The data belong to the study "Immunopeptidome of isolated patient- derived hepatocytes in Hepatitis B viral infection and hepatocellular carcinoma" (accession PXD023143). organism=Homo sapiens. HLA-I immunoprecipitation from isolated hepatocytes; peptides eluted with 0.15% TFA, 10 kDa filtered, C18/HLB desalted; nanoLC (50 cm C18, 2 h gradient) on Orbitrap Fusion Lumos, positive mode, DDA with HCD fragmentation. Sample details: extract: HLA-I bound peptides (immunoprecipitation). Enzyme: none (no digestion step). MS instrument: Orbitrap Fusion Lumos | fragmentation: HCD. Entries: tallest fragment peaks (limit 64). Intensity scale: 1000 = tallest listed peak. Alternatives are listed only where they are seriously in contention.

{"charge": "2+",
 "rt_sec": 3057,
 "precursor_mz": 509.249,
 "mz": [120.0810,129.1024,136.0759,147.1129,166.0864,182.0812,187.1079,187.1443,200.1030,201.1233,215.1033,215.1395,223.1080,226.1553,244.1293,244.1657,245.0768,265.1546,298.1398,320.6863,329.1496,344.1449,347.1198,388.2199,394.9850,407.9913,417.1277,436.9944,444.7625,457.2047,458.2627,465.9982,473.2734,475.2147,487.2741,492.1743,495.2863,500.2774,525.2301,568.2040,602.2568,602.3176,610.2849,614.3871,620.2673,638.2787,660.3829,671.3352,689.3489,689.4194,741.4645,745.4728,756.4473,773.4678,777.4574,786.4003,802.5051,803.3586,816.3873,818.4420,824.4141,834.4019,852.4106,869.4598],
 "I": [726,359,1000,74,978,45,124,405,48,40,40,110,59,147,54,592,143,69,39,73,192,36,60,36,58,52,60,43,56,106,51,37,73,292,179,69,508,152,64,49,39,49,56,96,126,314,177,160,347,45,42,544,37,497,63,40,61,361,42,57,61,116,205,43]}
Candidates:
1. TLKDSGSYF 99%
Molecular formula: C46H68N10O16
Theoretical neutral mass: 1016.4815 Da
Matched intensity: 45%
Cleavages seen: 5 of 8
Interpreted peaks: y1 (166.09); y2 (329.15); y7 (803.36); b2 (215.14); b4 (458.26); b6 (602.32); b7 (689.35); b8 (852.41); b7-H2O (671.34); b8-H2O (834.40); a2 (187.14); a8 (824.41); internal KD (244.13); internal DSGS (347.12); immonium F (120.08); immonium Y (136.08)